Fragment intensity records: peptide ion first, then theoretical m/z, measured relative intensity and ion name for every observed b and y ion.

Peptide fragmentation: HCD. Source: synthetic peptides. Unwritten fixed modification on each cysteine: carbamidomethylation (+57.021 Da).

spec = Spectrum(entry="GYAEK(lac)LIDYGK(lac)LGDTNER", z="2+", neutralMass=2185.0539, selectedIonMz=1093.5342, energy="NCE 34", peaks=[(175.119, 57.6, "y_1"), (221.092, 30.6, "b_2"), (292.129, 20.9, "b_3"), (418.204, 8.7, "y_3"), (421.172, 14.7, "b_4"), (519.252, 100.0, "y_4"), (621.288, 13.8, "b_5"), (634.279, 7.8, "y_5"), (691.301, 40.8, "y_6"), (734.372, 6.9, "b_6"), (804.385, 37.4, "y_7"), (1004.501, 17.2, "y_8"), (1061.522, 66.7, "y_9"), (1224.585, 91.3, "y_10"), (1339.612, 77.1, "y_11"), (1452.697, 63.5, "y_12"), (1565.781, 32.6, "y_13")])

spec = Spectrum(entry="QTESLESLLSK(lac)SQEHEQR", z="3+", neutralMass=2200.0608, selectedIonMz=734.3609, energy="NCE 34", peaks=[(175.119, 100.0, "y_1"), (230.114, 13.8, "b_2"), (303.178, 25.8, "y_2"), (432.220, 20.4, "y_3"), (557.268, 22.9, "y_8²⁺"), (569.279, 16.8, "y_4"), (600.784, 16.0, "y_9²⁺"), (657.326, 22.2, "y_10²⁺"), (698.322, 22.5, "y_5"), (821.905, 33.2, "y_13²⁺"), (826.380, 16.0, "y_6"), (913.412, 68.6, "y_7"), (921.963, 15.0, "y_15²⁺"), (1113.528, 28.3, "y_8"), (1200.560, 76.5, "y_9"), (1313.644, 31.5, "y_10"), (1513.760, 14.3, "y_12")])

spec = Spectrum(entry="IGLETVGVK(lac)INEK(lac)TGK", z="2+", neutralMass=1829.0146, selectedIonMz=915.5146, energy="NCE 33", peaks=[(147.113, 8.0, "y_1"), (171.113, 19.2, "b_2"), (204.134, 7.1, "y_2"), (284.197, 10.4, "b_3"), (305.182, 14.5, "y_3"), (413.239, 7.8, "b_4"), (505.298, 21.2, "y_4"), (514.287, 4.6, "b_5"), (531.295, 1.7, "y_8²⁺"), (634.341, 10.2, "y_5"), (748.384, 34.0, "y_6"), (861.468, 30.3, "y_7"), (969.562, 1.8, "b_9"), (1061.584, 50.0, "y_8"), (1160.652, 16.6, "y_9"), (1217.674, 100.0, "y_10"), (1316.742, 24.3, "y_11"), (1417.790, 18.6, "y_12"), (1546.832, 5.8, "y_13")])

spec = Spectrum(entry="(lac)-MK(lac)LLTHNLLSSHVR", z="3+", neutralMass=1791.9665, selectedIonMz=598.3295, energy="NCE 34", peaks=[(175.119, 26.8, "y_1"), (204.069, 8.5, "b_1"), (206.127, 4.1, "y_3²⁺"), (249.643, 2.5, "y_4²⁺"), (274.187, 6.2, "y_2"), (293.159, 5.3, "y_5²⁺"), (404.185, 54.2, "b_2"), (411.246, 9.0, "y_3"), (498.278, 19.7, "y_4"), (517.269, 11.3, "b_3"), (531.794, 33.2, "y_9²⁺"), (548.297, 3.4, "b_8²⁺"), (582.318, 32.2, "y_10²⁺"), (585.310, 100.0, "y_5"), (630.353, 9.0, "b_4"), (638.860, 16.6, "y_11²⁺"), (695.402, 45.0, "y_12²⁺"), (698.394, 71.2, "y_6"), (731.401, 2.8, "b_5"), (795.460, 14.7, "y_13²⁺"), (811.478, 31.4, "y_7"), (868.460, 4.1, "b_6"), (925.521, 62.2, "y_8"), (982.503, 32.9, "b_7"), (1062.580, 18.7, "y_9"), (1095.587, 15.9, "b_8"), (1163.628, 11.1, "y_10"), (1276.712, 4.2, "y_11")])